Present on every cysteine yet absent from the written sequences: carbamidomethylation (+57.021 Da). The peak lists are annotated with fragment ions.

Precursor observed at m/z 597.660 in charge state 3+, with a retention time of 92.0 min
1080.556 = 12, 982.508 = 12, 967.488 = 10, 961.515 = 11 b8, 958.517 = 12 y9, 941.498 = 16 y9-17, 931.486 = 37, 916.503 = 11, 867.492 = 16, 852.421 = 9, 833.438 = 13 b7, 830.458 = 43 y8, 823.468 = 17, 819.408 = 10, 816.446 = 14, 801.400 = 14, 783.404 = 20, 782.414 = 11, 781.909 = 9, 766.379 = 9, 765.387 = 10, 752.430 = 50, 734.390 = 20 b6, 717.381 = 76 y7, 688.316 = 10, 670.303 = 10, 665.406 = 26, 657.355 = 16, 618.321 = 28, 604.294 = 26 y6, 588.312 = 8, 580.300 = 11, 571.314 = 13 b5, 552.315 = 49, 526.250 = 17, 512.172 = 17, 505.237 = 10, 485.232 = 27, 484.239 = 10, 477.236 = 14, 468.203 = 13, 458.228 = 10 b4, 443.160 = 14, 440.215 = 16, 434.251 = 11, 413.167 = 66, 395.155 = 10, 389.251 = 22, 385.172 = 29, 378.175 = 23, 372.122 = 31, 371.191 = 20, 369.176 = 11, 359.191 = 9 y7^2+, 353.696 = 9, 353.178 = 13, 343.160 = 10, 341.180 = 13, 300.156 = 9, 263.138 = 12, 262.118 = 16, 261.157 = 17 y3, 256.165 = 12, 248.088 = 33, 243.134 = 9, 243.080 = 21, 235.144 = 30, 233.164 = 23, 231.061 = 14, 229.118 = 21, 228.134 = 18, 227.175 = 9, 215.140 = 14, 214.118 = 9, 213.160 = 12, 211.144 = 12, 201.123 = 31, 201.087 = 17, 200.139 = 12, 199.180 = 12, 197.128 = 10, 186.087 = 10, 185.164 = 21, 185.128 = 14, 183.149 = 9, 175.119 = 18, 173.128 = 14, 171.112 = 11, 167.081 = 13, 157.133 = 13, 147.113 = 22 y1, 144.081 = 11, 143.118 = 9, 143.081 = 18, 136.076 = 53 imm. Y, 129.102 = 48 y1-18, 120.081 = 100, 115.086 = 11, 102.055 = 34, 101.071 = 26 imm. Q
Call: SNKQIYVQLIDDLGGK
Estimated confidence: confident, 99%
Lower-ranked matches: -
Modifications: none
Bond coverage: 9 of 15
Protein match: Large ribosomal subunit protein uL18 (rplR, A0A3E4L2C6)
Taxon: Bacteroides intestinalis
Order taken from the database: S1-Q4, D11-L13
Probable co-eluting peptide: VYDVVISDGAR, charge 2, m/z 597.31; its peaks: y1 175.119, b2 263.138, b4 477.236, y5 505.237, y6 618.321, y9 931.486

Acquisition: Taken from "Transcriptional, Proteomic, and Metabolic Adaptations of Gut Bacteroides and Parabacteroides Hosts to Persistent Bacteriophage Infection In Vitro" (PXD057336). Protease: trypsin. Spectra from Orbitrap Exploris 480, fragmentation method HCD.